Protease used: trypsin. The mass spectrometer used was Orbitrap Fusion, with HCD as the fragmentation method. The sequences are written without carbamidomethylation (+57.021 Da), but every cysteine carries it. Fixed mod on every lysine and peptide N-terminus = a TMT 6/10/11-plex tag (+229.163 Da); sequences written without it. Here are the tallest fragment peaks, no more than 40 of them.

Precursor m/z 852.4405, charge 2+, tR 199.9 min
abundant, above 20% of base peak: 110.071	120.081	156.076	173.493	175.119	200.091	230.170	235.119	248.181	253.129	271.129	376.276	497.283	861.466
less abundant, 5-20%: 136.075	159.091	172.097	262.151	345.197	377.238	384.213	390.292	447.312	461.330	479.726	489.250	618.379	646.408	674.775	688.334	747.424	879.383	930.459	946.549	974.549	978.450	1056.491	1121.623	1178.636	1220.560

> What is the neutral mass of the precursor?
1702.866 Da, obtained as 2 × (m/z − 1.00728).

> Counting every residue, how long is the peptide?
It contains 12 residues.

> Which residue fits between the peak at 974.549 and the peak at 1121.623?
The residue matching the gap of 147.074 is phenylalanine (F), residue mass 147.068.

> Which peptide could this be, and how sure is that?
FIQENIFGICPH
Reliability: 99%
Alternatives: none

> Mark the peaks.
immonium H 110.071 | immonium F 120.081 | y1+ 156.076 | tag ion 230.170 | y2-H2O+ 235.119 | y2+ 253.129 | b1+ 377.238 | b3+ 618.379 | b4+ 747.424 | b5+ 861.466 | a6+ 946.549 | b6+ 974.549 | b7+ 1121.623 | b8+ 1178.636

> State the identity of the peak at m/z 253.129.
Ion y2+ is the peak at m/z 253.129: the last 2 residues (PH), charge 1+.

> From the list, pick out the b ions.
b1, b3, b4, b5, b6, b7 and b8.

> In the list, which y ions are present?
y1 and y2.

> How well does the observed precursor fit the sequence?
theoretical_mz=852.4425; error=-2.3 ppm.